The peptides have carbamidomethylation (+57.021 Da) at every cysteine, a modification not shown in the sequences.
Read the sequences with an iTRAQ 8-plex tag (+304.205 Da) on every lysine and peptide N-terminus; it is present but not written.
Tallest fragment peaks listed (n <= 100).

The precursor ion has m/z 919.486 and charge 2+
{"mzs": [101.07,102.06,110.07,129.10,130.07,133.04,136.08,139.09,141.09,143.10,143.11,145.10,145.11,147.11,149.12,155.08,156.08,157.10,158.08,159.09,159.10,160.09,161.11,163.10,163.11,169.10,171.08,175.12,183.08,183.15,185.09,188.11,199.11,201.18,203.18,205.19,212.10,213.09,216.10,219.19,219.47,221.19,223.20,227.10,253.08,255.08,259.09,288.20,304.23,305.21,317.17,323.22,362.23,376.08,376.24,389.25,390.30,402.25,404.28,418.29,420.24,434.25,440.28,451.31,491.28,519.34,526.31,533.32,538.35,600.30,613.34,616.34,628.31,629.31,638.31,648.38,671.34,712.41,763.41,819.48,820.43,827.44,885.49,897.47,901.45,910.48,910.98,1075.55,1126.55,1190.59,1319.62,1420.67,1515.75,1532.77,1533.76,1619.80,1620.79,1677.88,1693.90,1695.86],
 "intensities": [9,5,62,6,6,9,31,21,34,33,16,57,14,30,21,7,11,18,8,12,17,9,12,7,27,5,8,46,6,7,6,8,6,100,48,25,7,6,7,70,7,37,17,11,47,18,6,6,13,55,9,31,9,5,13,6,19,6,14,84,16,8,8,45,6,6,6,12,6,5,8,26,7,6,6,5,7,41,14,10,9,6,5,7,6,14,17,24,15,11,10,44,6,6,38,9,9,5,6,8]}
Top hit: ITEDTFDVSHTLR
Assignment confidence: 99%
Modified residues: only the fixed ones
Theoretical neutral mass: 1836.9524 Da
Cleavages seen: 11 of 12
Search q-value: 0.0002
Protein match: Uncharacterized protein (C7M84_001278, A0A423TU55)
Position in protein: 92-104
Organism: Penaeus vannamei
Peak assignments: [(102.06, "E immonium"), (110.07, "H immonium"), (175.12, "y1"), (288.20, "y2"), (389.25, "y3"), (390.30, "a1"), (418.29, "b1"), (519.34, "b2"), (526.31, "y4"), (613.34, "y5"), (648.38, "b3"), (712.41, "y6"), (763.41, "b4"), (827.44, "y7"), (910.48, "precursor-H2O 2+"), (910.98, "precursor-NH3 2+"), (1075.55, "y9"), (1126.55, "b7"), (1190.59, "y10"), (1319.62, "y11"), (1420.67, "y12"), (1532.77, "b11-H2O")]

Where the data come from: The sample was sourced from Penaeus vannamei. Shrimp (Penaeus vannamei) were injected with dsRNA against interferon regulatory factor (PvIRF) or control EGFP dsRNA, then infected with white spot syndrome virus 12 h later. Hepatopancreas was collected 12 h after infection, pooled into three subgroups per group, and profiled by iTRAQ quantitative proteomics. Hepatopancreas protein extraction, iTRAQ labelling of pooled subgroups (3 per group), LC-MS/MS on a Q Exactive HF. Recorded for this sample: material: hepatopancreas; treatment: white spot syndrome virus infection; time: 12 h post infection. The protease here was trypsin. Recorded on Q Exactive HF.